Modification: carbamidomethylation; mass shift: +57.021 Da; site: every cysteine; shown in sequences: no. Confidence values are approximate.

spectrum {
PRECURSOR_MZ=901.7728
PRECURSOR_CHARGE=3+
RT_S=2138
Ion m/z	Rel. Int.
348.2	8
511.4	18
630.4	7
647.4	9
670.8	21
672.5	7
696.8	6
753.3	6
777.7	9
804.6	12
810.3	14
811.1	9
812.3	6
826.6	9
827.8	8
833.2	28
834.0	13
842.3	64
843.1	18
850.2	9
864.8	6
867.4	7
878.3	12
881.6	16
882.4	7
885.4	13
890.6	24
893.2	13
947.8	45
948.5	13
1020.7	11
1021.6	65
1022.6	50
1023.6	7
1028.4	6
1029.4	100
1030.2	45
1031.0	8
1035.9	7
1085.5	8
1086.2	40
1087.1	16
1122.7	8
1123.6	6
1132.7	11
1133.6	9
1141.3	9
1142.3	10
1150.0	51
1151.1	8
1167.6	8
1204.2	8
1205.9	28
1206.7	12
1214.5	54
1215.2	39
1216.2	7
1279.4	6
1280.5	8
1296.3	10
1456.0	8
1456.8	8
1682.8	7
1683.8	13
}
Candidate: LYEQIYNQFNHMTPFQQNIFK - 99%
Elemental formula: C126H179N31O34S; Precursor error: +0.5 ppm; Share of listed intensity explained: 54%; Bond coverage: 11 of 20; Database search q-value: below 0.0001; Observed mass: 2702.297 Da; Order not shown by the fragments: L1-Y2, N7-Q8, N10-M12, P14-I19
Matched peaks:
- 1021.6: y8
- 511.4: y8^2
- 1122.7: y9
- 753.3: y12^2
- 826.6: y13^2
- 947.8: y15^2
- 1029.4: y16^2
- 1085.5: y17^2
- 1150.0: y18^2
- 1214.5: y19^2
- 647.4: b5
- 810.3: b6
- 1682.8: b13
- 842.3: b13^2
- 1205.9: b19^2
- 1279.4: b20^2
- 630.4: b5-17
- 881.6: b14-18^2 or y14-18^2
- 890.6: y14^2 or b14^2
- 811.1: b6 iso1
- 1022.6: y8 iso1
- 1123.6: y9 iso1

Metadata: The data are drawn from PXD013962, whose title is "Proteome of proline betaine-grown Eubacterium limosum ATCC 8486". The sample material stems from Eubacterium limosum. Sample details: strain: ATCC 8486; material: cells; medium: defined medium with 50 mM proline betaine; treatment: growth substrate proline betaine. Protease used: trypsin. Mass spectrometer used: Orbitrap Fusion. Low-resolution MS/MS; allow 0.5 m/z on fragment masses.